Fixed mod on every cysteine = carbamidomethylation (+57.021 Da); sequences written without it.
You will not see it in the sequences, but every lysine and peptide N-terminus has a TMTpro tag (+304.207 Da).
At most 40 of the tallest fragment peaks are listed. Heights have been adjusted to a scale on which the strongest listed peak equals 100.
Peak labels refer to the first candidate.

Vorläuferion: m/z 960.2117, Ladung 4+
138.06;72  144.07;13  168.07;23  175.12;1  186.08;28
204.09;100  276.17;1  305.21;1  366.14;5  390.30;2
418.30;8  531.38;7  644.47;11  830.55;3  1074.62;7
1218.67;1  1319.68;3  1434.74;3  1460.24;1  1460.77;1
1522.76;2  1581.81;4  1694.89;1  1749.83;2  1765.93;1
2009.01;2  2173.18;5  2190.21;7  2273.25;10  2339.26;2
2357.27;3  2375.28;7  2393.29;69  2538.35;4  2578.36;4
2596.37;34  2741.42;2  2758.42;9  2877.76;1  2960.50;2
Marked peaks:
| m/z | ion |
|---|---|
| 204.09 | oxonium HexNAc |
| 138.06 | oxonium HexNAc fragment |
| 2393.29 | Y1 |
| 2596.37 | Y2 |
| 186.08 | oxonium HexNAc-H2O |
| 168.07 | oxonium HexNAc-2H2O |
| 144.07 | oxonium HexNAc fragment |
| 644.47 | b3 |
| 2758.42 | Y3 |
| 418.30 | b1 |
| 531.38 | b2 |
| 2190.21 | Y0 |
| 1074.62 | b6 |
| 366.14 | oxonium HexHexNAc |
| 830.55 | b4 |
| 390.30 | a1 |
| 276.17 | y2 |
| 175.12 | y1 |
| 305.21 | whole tag |
| 1218.67 | b8 |
Match: ILIWEDGSLEINNITR plus an N-glycan near 1648 Da; its composition is open, 90%
Observed mass: 3836.818 Da

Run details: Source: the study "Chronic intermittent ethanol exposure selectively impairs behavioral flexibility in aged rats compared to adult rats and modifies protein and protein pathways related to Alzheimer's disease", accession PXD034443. Biological source: Rattus norvegicus. Experimental condition: material: hippocampus; time: young adult (8 weeks old at start); tmt mix: ethanol gavage and water gavage rats; fraction: 3. The proteins had been digested by trypsin. Instrument of acquisition: Q Exactive HF.